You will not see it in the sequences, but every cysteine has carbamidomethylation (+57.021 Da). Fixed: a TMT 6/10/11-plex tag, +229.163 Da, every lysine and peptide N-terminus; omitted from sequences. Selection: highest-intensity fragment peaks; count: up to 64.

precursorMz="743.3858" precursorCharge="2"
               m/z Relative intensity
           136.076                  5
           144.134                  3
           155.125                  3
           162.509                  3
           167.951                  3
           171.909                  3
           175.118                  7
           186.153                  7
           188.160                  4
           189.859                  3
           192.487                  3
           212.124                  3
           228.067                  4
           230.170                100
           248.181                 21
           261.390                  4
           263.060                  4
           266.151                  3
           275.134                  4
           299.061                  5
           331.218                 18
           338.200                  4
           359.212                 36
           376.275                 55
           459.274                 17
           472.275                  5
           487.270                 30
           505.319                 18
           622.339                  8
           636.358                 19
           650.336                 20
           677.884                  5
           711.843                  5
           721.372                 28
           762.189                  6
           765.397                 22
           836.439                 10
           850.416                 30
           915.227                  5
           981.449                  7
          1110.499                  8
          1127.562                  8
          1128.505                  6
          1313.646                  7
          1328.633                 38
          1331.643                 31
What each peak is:
whole tag: 230.170
y1: 376.275
b1: 359.212
b2: 487.270
b5: 850.416
b4: 721.372
y4: 765.397
b3: 650.336
y3: 636.358
a1: 331.218
y2: 505.319
a2: 459.274
y5: 836.439
a3: 622.339
b7: 1110.499
y7: 1127.562
b6: 981.449
immonium Y: 136.076
Match: EQYAEMEK 99%
Molecular formula: C59[13C]8H106N12[15N]2O21S; Calculated mass: 1484.7587 Da; Mass error: -1.1 ppm; Explained intensity: 69%; Protein's organism: Homo sapiens; Neutral mass: 1484.757 Da; Stretches of unproven order: none

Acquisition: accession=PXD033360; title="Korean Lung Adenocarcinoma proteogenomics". The sample derives from Homo sapiens. Conditions of this sample: material: lung tissue; clinical group: never-smoker lung adenocarcinoma without EGFR or ALK alteration; extract: tryptic peptides, high-pH reversed-phase fraction, global proteome; fraction: 17. Peptides were generated by digestion with trypsin. Run on Q Exactive, fragmented with HCD.